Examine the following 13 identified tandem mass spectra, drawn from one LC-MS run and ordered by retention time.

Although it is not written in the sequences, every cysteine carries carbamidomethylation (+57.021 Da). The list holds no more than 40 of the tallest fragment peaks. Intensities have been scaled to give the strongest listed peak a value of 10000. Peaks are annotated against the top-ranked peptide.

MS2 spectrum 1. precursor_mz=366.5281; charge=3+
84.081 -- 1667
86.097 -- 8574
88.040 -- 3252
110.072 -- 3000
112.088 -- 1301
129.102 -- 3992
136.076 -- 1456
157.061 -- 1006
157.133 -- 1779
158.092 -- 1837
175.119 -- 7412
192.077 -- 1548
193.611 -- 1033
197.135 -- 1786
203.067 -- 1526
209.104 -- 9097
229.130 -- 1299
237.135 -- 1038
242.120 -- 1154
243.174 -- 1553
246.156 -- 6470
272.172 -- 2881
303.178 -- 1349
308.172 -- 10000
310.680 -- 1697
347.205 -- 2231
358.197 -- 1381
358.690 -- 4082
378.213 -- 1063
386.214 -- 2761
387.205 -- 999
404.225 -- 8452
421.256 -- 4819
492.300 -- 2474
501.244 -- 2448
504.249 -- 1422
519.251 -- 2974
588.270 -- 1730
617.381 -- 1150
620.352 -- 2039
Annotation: 175.119 -> y1; 246.156 -> y2; 347.205 -> y3; 404.225 -> y4; 519.251 -> y5; 209.104 -> b2; 308.172 -> b3; 421.256 -> b4; 158.092 -> y1-NH3; 229.130 -> y2-NH3; 386.214 -> y4-H2O; 193.611 -> y4-H2O++; 501.244 -> y5-H2O; 588.270 -> y6-H2O; 203.067 -> int SD; 237.135 -> int HV; 86.097 -> immonium L/I; 88.040 -> immonium D; 110.072 -> immonium H; 112.088 -> immonium R-NH3
Rank 1: AHVLASDGTAR (99%)
Theoretical neutral mass: 1096.5625 Da; Stretches of unproven order: A1-H2, A5-S6

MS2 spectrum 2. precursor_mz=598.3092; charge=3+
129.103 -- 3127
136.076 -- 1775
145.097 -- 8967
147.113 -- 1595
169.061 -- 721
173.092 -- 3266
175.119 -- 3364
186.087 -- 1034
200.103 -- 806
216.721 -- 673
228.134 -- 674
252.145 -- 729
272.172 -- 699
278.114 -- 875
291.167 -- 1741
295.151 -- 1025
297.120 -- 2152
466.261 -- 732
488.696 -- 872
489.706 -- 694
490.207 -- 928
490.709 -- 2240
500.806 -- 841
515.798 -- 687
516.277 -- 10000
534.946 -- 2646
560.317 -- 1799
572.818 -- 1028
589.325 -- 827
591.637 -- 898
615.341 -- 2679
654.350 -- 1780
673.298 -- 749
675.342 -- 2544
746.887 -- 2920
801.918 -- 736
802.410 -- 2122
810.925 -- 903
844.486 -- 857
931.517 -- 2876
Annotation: 147.113 -> y1; 291.167 -> y3; 516.277 -> y5; 615.341 -> y6; 844.486 -> y8; 931.517 -> y9; 466.261 -> y9++; 515.798 -> y10++; 572.818 -> y11++; 654.350 -> y12++; 746.887 -> y14++; 810.925 -> y15++; 173.092 -> b2; 129.103 -> y1-H2O; 801.918 -> y15-H2O++; 802.410 -> y15-NH3++; 145.097 -> a2; 186.087 -> int QG; 200.103 -> int AQ; 278.114 -> int YN; 136.076 -> immonium Y
Rank 1: TAQGQYNVSTKVPQSGK (99%)
Theoretical neutral mass: 1791.9115 Da; Stretches of unproven order: T1-A2, G4-Q5, T10-K11, P13-Q14, S15-G16

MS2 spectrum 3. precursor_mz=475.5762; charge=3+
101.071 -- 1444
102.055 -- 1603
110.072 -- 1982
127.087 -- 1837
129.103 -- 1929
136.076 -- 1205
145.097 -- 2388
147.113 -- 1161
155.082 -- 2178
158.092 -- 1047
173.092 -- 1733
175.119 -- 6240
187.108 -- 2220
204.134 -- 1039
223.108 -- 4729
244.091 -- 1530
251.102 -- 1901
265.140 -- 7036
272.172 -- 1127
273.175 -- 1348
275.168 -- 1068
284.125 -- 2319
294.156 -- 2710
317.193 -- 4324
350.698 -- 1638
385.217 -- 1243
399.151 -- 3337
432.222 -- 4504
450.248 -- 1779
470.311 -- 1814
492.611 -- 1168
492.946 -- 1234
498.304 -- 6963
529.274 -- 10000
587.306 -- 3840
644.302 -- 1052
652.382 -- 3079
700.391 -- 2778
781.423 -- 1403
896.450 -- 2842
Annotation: 175.119 -> y1; 317.193 -> y3; 432.222 -> y4; 529.274 -> y5; 265.140 -> y5++; 644.302 -> y6; 385.217 -> b3; 498.304 -> b4; 652.382 -> b6; 781.423 -> b7; 896.450 -> b8; 158.092 -> y1-NH3; 102.055 -> a1; 470.311 -> a4; 127.087 -> int PG-CO; 155.082 -> int PG; 284.125 -> int PGE; 399.151 -> int PGED
Rank 1: ERVLPGEDPDAAR (99%)
Theoretical neutral mass: 1423.7056 Da; Stretches of unproven order: E1-V3, P5-G6

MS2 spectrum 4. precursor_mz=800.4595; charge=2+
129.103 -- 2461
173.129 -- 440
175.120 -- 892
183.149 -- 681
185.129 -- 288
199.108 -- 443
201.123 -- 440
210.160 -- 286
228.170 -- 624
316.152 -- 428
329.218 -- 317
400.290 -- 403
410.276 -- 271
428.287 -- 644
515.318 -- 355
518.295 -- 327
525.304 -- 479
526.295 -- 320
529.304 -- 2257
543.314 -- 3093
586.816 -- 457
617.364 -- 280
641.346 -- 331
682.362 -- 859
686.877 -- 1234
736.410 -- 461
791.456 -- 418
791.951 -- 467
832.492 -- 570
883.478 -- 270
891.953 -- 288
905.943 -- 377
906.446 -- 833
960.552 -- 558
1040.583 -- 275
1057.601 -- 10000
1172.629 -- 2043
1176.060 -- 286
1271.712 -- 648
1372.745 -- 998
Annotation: 175.120 -> y1; 518.295 -> y4; 617.364 -> y5; 832.492 -> y7; 960.552 -> y9; 1057.601 -> y10; 529.304 -> y10++; 1172.629 -> y11; 586.816 -> y11++; 1372.745 -> y13; 686.877 -> y13++; 736.410 -> y14++; 228.170 -> b2; 329.218 -> b3; 428.287 -> b4; 543.314 -> b5; 1040.583 -> y10-NH3; 210.160 -> b2-H2O; 410.276 -> b4-H2O; 525.304 -> b5-H2O; 400.290 -> a4; 515.318 -> a5; 791.456 -> precursor-H2O++; 791.951 -> precursor-NH3++; 173.129 -> int VT-CO; 201.123 -> int VT; 316.152 -> int TVD
Rank 1: KVTVDPGASKVTIER (99%)
Theoretical neutral mass: 1598.8992 Da; Stretches of unproven order: G7-A8, S9-K10, T12-E14

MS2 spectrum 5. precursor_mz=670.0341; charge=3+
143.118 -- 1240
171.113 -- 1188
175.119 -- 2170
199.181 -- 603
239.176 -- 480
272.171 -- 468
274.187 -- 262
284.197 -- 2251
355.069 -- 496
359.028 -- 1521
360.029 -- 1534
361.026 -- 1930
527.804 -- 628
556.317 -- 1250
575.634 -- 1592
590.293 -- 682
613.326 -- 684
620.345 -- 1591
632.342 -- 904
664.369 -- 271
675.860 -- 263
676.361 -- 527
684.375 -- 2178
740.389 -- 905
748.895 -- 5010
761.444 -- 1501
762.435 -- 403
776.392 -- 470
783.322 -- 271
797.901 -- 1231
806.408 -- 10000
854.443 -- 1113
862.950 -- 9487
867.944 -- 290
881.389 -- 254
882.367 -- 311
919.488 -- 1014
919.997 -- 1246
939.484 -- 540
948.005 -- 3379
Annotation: 175.119 -> y1; 274.187 -> y2; 761.444 -> y7; 527.804 -> y9++; 556.317 -> y10++; 620.345 -> y11++; 684.375 -> y12++; 748.895 -> y13++; 806.408 -> y14++; 862.950 -> y15++; 575.634 -> y15+++; 919.488 -> y16++; 948.005 -> y17++; 632.342 -> y17+++; 171.113 -> b2; 284.197 -> b3; 675.860 -> y12-NH3++; 740.389 -> y13-NH3++; 797.901 -> y14-NH3++; 854.443 -> y15-NH3++; 939.484 -> y17-NH3++; 143.118 -> a2; 919.997 -> y16++ M+1
Rank 1: LGILDEQQGHRPGPVHVR (99%)
Theoretical neutral mass: 2007.0762 Da; Stretches of unproven order: H10-R11, P12-H16

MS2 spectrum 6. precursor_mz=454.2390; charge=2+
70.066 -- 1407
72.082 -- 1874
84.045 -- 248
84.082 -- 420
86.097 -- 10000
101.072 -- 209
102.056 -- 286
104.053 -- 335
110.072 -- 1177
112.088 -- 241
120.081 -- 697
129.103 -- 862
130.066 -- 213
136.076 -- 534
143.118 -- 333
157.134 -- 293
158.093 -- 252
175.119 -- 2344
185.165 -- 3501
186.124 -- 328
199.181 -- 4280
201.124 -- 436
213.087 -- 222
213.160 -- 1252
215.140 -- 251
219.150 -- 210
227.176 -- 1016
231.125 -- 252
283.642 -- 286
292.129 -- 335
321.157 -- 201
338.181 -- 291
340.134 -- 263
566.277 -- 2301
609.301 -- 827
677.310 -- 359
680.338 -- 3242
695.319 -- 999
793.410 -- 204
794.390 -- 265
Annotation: 175.119 -> y1; 338.181 -> y2; 566.277 -> y4; 283.642 -> y4++; 695.319 -> y5; 794.390 -> y6; 213.160 -> b2; 158.093 -> y1-NH3; 321.157 -> y2-NH3; 677.310 -> y5-H2O; 185.165 -> a2; 70.066 -> immonium P; 72.082 -> immonium V; 84.045 -> immonium E-H2O; 86.097 -> immonium L/I; 102.056 -> immonium E; 104.053 -> immonium M; 112.088 -> immonium R-NH3; 136.076 -> immonium Y
Rank 1: IVEPMYR (99%)
Theoretical neutral mass: 906.4633 Da; Stretches of unproven order: P4-M5

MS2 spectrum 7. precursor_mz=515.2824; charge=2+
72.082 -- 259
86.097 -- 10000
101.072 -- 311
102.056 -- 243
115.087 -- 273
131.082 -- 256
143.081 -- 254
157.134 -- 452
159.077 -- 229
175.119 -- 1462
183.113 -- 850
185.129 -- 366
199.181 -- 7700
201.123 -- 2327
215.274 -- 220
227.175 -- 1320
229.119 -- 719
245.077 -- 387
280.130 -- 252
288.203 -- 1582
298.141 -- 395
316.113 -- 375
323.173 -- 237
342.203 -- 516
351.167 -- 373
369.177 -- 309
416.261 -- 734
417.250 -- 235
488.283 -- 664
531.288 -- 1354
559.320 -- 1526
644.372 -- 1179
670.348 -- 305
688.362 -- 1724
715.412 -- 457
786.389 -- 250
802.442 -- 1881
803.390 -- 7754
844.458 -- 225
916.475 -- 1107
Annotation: 175.119 -> y1; 288.203 -> y2; 417.250 -> y3; 488.283 -> y4; 559.320 -> y5; 688.362 -> y6; 803.390 -> y7; 916.475 -> y8; 227.175 -> b2; 342.203 -> b3; 670.348 -> y6-H2O; 199.181 -> a2; 115.087 -> int AA-CO; 143.081 -> int AA; 201.123 -> int ID-CO; 229.119 -> int ID; 245.077 -> int DE; 316.113 -> int DEA; 86.097 -> immonium L/I; 102.056 -> immonium E
Rank 1: IIDEAAELR (99%)
Theoretical neutral mass: 1028.5502 Da; Stretches of unproven order: none

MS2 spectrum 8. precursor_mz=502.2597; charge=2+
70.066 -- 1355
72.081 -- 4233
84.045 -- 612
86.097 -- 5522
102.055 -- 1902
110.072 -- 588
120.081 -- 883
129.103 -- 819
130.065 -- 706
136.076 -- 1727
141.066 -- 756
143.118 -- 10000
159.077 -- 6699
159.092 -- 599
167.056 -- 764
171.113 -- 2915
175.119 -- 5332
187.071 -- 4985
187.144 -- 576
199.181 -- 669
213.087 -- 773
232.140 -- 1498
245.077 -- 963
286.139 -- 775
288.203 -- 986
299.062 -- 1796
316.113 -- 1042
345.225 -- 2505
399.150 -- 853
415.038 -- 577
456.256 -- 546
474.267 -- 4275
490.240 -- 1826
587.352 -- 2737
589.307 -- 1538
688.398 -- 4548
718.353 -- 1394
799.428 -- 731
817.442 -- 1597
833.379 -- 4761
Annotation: 175.119 -> y1; 232.140 -> y2; 345.225 -> y3; 474.267 -> y4; 587.352 -> y5; 688.398 -> y6; 817.442 -> y7; 187.071 -> b2; 316.113 -> b3; 456.256 -> y4-H2O; 799.428 -> y7-H2O; 399.150 -> b4-H2O; 159.077 -> a2; 143.118 -> int LG-CO; 171.113 -> int LG; 84.045 -> immonium E-H2O; 86.097 -> immonium L/I; 102.055 -> immonium E
Rank 1: DAETIELGR (90%)
Theoretical neutral mass: 1002.4982 Da; Stretches of unproven order: D1-A2

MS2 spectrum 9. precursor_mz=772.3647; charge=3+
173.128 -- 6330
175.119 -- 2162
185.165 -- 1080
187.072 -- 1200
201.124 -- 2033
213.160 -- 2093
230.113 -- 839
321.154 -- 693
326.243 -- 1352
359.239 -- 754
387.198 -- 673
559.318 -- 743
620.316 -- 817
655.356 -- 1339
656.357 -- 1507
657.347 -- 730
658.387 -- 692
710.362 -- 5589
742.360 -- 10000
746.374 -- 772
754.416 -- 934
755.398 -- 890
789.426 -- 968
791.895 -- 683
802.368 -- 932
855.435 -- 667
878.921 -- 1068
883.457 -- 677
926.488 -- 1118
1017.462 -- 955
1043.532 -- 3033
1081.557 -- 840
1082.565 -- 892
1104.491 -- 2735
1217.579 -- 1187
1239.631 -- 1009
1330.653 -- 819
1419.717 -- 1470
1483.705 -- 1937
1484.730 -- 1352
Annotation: 175.119 -> y1; 359.239 -> y3; 559.318 -> y5; 658.387 -> y6; 789.426 -> y7; 926.488 -> y8; 1239.631 -> y11; 620.316 -> y11++; 1483.705 -> y13; 742.360 -> y13++; 791.895 -> y14++; 878.921 -> y16++; 201.124 -> b2; 1419.717 -> y13-CH4SO; 710.362 -> y13-CH4SO++; 173.128 -> a2; 187.072 -> int GE
Rank 1: SLGDGESSVPM(ox)GQQHMVAEALR (99%)
Theoretical neutral mass: 2314.0682 Da; Stretches of unproven order: S1-L2, G3-E6, P10-M11, G12-Q14, A18-E19, A20-L21
Probable co-eluting peptide: IVLLSSQSAQEPDR, 2+, precursor 771.91. Ions: 213.160 -> b2; 326.243 -> b3; 387.198 -> y3; 802.368 -> y7; 1017.462 -> y9; 1104.491 -> y10; 1217.579 -> y11; 1330.653 -> y12

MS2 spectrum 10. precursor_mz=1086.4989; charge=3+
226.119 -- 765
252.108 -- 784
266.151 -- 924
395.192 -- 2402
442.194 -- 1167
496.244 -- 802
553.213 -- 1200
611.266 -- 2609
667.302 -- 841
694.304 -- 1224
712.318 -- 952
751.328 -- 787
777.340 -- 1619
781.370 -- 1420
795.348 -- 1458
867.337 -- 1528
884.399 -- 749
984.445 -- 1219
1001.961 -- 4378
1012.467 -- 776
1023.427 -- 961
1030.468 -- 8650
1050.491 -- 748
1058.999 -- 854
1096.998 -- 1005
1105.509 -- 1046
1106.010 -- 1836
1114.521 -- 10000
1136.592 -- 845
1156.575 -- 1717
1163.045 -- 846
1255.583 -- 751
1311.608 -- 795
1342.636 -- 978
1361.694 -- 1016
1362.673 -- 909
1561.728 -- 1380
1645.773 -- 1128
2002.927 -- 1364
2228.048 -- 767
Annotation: 1030.468 -> y11; 1255.583 -> y13; 252.108 -> b3; 553.213 -> b5; 867.337 -> b8; 1023.427 -> b10; 1561.728 -> b14; 781.370 -> b14++; 2002.927 -> b19; 1001.961 -> b19++; 1050.491 -> b20++; 2228.048 -> b21; 1114.521 -> b21++; 1163.045 -> b22++; 1311.608 -> b25++; 1012.467 -> y11-H2O; 1105.509 -> b21-H2O++; 1106.010 -> b21-NH3++; 226.119 -> int PQ; 266.151 -> int PPA; 395.192 -> int PPAE; 442.194 -> int PAASD; 496.244 -> int PPAET; 611.266 -> int PPAETD
Rank 1: GHGWDQADGVWRPVPAASDPQPPAETDTTAGA (90%)
Theoretical neutral mass: 3256.4810 Da; Stretches of unproven order: G1-G3, W4-D5, Q6-D8, G9-V10, W11-V14, P15-D19, P23-E25, T26-A32

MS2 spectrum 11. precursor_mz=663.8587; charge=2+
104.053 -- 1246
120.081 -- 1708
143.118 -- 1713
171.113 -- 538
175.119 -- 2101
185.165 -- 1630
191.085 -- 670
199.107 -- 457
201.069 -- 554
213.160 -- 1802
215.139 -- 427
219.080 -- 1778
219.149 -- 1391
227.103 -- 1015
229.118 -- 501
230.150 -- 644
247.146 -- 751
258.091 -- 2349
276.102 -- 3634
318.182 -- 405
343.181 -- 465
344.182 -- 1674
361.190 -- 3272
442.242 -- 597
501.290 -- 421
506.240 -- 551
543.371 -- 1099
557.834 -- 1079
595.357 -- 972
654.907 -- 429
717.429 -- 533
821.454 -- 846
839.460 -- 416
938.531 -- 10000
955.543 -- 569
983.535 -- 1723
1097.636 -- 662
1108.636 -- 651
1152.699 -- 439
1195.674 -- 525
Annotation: 344.182 -> y3; 938.531 -> y8; 1108.636 -> y10; 1195.674 -> y11; 219.080 -> b2; 276.102 -> b3; 983.535 -> b9; 229.118 -> y2-H2O; 201.069 -> b2-H2O; 258.091 -> b3-H2O; 191.085 -> a2; 955.543 -> a9; 143.118 -> int GI-CO; 171.113 -> int GI; 199.107 -> int EP-CO; 227.103 -> int EP; 595.357 -> int PVRLE; 104.053 -> immonium M
Rank 1: MSGIPVRLEPEV (90%)
Theoretical neutral mass: 1325.7013 Da; Stretches of unproven order: P5-E9, P10-V12

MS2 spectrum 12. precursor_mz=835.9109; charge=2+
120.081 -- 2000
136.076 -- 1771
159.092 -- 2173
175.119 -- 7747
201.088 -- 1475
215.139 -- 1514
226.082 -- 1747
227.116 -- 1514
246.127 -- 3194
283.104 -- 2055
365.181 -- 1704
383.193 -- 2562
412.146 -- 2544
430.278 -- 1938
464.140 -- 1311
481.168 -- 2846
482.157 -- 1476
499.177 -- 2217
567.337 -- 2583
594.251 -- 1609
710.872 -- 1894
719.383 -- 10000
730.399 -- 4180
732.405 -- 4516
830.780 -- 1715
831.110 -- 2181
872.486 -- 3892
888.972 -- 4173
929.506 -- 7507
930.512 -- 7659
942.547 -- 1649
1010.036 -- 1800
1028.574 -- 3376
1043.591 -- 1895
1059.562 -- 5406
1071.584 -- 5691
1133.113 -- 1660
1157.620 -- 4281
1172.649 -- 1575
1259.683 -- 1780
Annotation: 175.119 -> y1; 430.278 -> y4; 567.337 -> y5; 730.399 -> y6; 930.512 -> y8; 1059.562 -> y9; 1172.649 -> y10; 1259.683 -> y11; 226.082 -> b2; 283.104 -> b3; 412.146 -> b4; 499.177 -> b5; 481.168 -> b5-H2O; 482.157 -> b5-NH3; 594.251 -> b6-H2O; 136.076 -> immonium Y
Rank 1: (pyro)-QNGESLESIYHAAIR (99%)
Theoretical neutral mass: 1669.8060 Da; Stretches of unproven order: Q1-N2, S8-I9, A12-I14
Probable co-eluting peptide: EAVTIEVGPGLTVTER, 2+, precursor 835.95. Ions: 201.088 -> b2; 872.486 -> y8; 929.506 -> y9; 1028.574 -> y10; 1157.620 -> y11

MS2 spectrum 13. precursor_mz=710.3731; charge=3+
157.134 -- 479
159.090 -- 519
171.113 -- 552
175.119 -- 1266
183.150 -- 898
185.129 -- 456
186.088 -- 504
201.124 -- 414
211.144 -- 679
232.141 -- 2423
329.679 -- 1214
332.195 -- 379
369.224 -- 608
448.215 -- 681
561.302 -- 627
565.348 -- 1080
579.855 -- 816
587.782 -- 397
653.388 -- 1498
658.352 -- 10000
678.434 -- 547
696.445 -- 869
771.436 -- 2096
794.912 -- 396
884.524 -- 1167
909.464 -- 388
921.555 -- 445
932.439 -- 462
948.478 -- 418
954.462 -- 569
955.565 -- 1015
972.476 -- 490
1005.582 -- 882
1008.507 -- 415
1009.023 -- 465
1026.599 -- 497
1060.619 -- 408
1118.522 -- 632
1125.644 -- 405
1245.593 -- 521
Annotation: 175.119 -> y1; 232.141 -> y2; 448.215 -> y4; 561.302 -> y5; 658.352 -> y6; 329.679 -> y6++; 771.436 -> y7; 884.524 -> y8; 955.565 -> y9; 1026.599 -> y10; 186.088 -> b2; 972.476 -> b11; 1245.593 -> b14; 954.462 -> b11-H2O; 157.134 -> int AL-CO; 171.113 -> int VA; 183.150 -> int LP-CO; 185.129 -> int AL; 211.144 -> int LP
Rank 1: GQGGNLVATSSMAALLPLTDGR (99%)
Theoretical neutral mass: 2128.0947 Da; Stretches of unproven order: G1-Q2, G3-S11, T19-D20

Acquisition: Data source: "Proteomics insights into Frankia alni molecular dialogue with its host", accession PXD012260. Organism: Frankia alni ACN14a. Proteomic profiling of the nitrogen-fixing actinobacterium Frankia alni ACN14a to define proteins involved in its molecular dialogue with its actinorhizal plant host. Conditions of this sample: strain: ACN14a. enzyme=trypsin. The instrument in this experiment was Q Exactive.